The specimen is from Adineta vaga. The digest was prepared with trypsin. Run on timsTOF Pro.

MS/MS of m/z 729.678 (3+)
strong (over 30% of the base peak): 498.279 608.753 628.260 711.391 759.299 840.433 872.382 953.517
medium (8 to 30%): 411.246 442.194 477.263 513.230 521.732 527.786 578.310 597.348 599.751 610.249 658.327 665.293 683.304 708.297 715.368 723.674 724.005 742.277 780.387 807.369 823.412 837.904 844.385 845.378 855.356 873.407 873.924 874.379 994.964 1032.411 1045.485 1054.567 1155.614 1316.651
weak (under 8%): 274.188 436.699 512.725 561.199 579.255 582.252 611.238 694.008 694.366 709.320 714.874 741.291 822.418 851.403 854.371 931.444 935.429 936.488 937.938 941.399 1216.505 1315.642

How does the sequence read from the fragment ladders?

At charge 3+, a precursor m/z of 729.678 gives a neutral mass of 2186.012 Da.

From the C-terminus, the y series, with water plus one proton (19.018) as its origin:
y2 274.188: +255.170 = a gap that may be R + V (this step gives no order)
y3 411.246: +137.058 = H
y4 498.279: +87.033 = S
y5 597.348: +99.069 = V
y6 711.391: +114.043 = N
y7 840.433: +129.042 = E
y8 953.517: +113.084 = L/I
y9 1054.567: +101.050 = T
y10 1155.614: +101.047 = T
y11 1315.642: +160.028 = C(+57.02)
MH+ - last y ion: 871.38 = a gap that this step does not resolve

Series: b; read from: N-terminus; start: a proton (1.007):
b? 442.194: +441.187 = a gap that this step does not resolve
b? 513.230: +71.036 = A
b? 628.260: +115.030 = D
b? 759.299: +131.039 = M
b? 872.382: +113.083 = L/I
b? 1032.411: +160.029 = C(+57.02)

Reading, N- to C-terminus: [gap 441.187]ADMLC[Carbamidomethyl]TTLENVSH[gap 255.170] (unresolved stretches are given as masses). L = Leu or Ile.

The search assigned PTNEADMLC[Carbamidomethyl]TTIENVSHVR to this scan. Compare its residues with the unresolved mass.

441.187: PTNE, 441.186 by calculation
255.170: VR, 255.170 by calculation
The whole peptide comes to 2186.010 Da, against 2186.012 measured.

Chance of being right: 0.99
Ion assignments: y(7) at 840.433, y(6) at 711.391, b(6) at 628.260, y(8) at 953.517, y(4) at 498.279, b(7) at 759.299, b(8) at 872.382, y(9) at 1054.567, b(5) at 513.230, y(10) at 1155.614, y(5) at 597.348, y(17)^2+ at 994.964, b(4) at 442.194, y(18)^2+ at 1045.485, y(11)^2+ at 658.327, y(7)-NH3 at 823.412, b(6)-H2O at 610.249, y(14)^2+ at 837.904, parent-NH3^3+ at 724.005, b(9) at 1032.411, y(10)^2+ at 578.310, y(3) at 411.246, y(8)^2+ at 477.263, y(9)^2+ at 527.786, b(8)-NH3 at 855.356, b(7)-NH3 at 742.277, y(13)^2+ at 780.387, parent-H2O^3+ at 723.674, y(11) isotope at 1316.651, a(8) at 844.385, y(11) at 1315.642, b(11)-H2O at 1216.505, y(12)^2+ at 714.874, b(8)-H2O at 854.371, b(6)-NH3 at 611.238, y(16)^2+ at 937.938, y(6)-NH3 at 694.366, b(7)-H2O at 741.291, y(8)-NH3 at 936.488, y(7)-H2O at 822.418, y(2) at 274.188